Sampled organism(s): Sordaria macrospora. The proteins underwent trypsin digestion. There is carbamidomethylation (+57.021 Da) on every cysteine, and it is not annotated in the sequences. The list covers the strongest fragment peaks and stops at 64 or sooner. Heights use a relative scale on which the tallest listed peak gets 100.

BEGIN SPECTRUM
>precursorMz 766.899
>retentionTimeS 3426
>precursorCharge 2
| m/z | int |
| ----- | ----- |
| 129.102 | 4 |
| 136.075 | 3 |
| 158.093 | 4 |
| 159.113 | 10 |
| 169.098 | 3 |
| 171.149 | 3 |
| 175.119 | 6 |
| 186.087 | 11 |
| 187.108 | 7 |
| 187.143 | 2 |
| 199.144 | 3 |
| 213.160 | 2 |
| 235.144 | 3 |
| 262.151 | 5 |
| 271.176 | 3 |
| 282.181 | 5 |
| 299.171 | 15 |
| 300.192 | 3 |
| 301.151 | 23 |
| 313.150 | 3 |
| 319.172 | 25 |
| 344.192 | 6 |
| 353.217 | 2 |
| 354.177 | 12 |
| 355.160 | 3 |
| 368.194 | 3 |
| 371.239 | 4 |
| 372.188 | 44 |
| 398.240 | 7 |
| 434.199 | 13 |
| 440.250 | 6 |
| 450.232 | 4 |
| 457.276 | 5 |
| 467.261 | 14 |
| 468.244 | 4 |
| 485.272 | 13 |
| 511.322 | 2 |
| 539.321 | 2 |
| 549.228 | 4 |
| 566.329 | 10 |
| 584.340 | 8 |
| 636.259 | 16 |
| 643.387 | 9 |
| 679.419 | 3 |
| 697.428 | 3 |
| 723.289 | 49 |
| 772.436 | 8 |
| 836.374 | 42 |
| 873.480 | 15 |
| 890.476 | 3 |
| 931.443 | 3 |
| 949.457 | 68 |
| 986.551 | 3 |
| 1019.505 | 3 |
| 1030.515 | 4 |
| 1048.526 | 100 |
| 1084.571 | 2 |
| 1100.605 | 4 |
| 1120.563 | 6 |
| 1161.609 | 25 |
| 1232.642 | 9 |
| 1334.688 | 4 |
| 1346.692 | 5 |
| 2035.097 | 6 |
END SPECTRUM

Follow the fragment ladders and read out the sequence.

The 2+ precursor at m/z 766.899 corresponds to a neutral mass of 1531.783 Da.

Start at 19.018 (water plus a proton) and follow the y series from the C-terminus:
y1 175.119: +156.101 = R
y2 262.151: +87.032 = S
y3 319.172: +57.021 = G
y4 434.199: +115.027 = D
y5 549.228: +115.029 = D
y6 636.259: +87.031 = S
y7 723.289: +87.030 = S
y8 836.374: +113.085 = L/I
y9 949.457: +113.083 = L/I
y10 1048.526: +99.069 = V
y11 1161.609: +113.083 = L/I
y12 1232.642: +71.033 = A
y13 1346.692: +114.050 = N
Beyond the last y ion, up to the whole peptide (MH+): 186.10 = possibly W, or S + V (order not shown)

b fragments, read from the N-terminus, starting with one proton (1.007):
b2 187.108: +186.101 = possibly S + V (order not shown)
b3 301.151: +114.043 = N
b4 372.188: +71.037 = A
b5 485.272: +113.084 = L/I
b6 584.340: +99.068 = V
b7 697.428: +113.088 = L/I

So far the sequence reads <186.101>NALVLLSSDDGSR, with masses in place of the unread parts. Leu and Ile weigh the same, so both are written L.

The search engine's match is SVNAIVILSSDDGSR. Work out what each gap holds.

186.101: SV, 186.100 by calculation
Whole peptide: calculated 1531.784 Da, measured 1531.783.

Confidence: firm
Peak labels: y1 (175.119) | y2 (262.151) | y3 (319.172) | y4 (434.199) | y5 (549.228) | y6 (636.259) | y7 (723.289) | y8 (836.374) | y9 (949.457) | y10 (1048.526) | y11 (1161.609) | y12 (1232.642) | y13 (1346.692) | b2 (187.108) | b3 (301.151) | b4 (372.188) | b5 (485.272) | b6 (584.340) | b7 (697.428) | y1-NH3 (158.093) | y9-H2O (931.443) | y10-H2O (1030.515) | b2-H2O (169.098) | b4-H2O (354.177) | b4-NH3 (355.160) | b5-H2O (467.261) | b5-NH3 (468.244) | b6-H2O (566.329) | b7-H2O (679.419) | a2 (159.113) | a4 (344.192) | a5 (457.276) | int. NA (186.087) | int. IV (213.160) | int. NAI (299.171) | int. VNAI (398.240)